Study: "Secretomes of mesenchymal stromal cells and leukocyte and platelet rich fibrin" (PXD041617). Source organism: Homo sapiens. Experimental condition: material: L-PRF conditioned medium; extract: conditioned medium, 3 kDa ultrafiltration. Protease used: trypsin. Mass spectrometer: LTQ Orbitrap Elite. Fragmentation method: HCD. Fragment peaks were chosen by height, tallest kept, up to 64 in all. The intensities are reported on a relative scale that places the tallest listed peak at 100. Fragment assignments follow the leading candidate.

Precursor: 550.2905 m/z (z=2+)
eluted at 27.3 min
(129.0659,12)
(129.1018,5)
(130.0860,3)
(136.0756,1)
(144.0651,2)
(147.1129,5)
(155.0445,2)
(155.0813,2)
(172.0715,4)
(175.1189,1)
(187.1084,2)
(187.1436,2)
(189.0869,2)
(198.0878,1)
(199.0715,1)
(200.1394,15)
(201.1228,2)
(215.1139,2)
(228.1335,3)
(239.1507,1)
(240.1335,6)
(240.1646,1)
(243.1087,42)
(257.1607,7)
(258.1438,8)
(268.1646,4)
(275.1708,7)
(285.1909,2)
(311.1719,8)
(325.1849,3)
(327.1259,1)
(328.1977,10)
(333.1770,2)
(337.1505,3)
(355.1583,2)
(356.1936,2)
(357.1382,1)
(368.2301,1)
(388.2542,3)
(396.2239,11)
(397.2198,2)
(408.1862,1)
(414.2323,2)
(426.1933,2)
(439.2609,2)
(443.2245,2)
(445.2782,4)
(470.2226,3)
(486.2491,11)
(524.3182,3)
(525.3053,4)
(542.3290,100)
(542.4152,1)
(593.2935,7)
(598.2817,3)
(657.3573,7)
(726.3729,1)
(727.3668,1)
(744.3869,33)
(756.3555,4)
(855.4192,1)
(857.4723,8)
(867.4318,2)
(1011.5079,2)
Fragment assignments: y1+ at 147.1129 | y2+ at 275.1708 | y3+ at 388.2542 | y4+ at 445.2782 | y5+ at 542.3290 | y6+ at 657.3573 | y7+ at 744.3869 | y8+ at 857.4723 | b2+ at 129.0659 | b3+ at 243.1087 | b4+ at 356.1936 | b5+ at 443.2245 | y1-H2O+ at 129.1018 | y1-NH3+ at 130.0860 | y2-H2O+ at 257.1607 | y2-NH3+ at 258.1438 | y5-NH3+ at 525.3053 | y7-H2O+ at 726.3729 | y7-NH3+ at 727.3668 | y10-NH3+ at 1011.5079 | b5-NH3+ at 426.1933 | a3+ at 215.1139 | a4+ at 328.1977 | int PG at 155.0813 | int GN at 172.0715 | int NI-CO at 200.1394 | int IS at 201.1228 | int NI at 228.1335 | int PGL at 268.1646 | int SDPG at 357.1382 | int PGLQ at 396.2239
Putative peptide: AGNISDPGLQK (very strong, 99%)
Chemical formula: C46H78N14O17
Calculated monoisotopic mass: 1098.5669 Da
Mass error: -0.4 ppm
Intensity explained: 78%
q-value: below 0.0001
Source protein: Vinculin (VCL, P18206)
Location: 805-815
Organism: Homo sapiens
Neutral mass: 1098.566 Da
Order taken from the database: A1-G2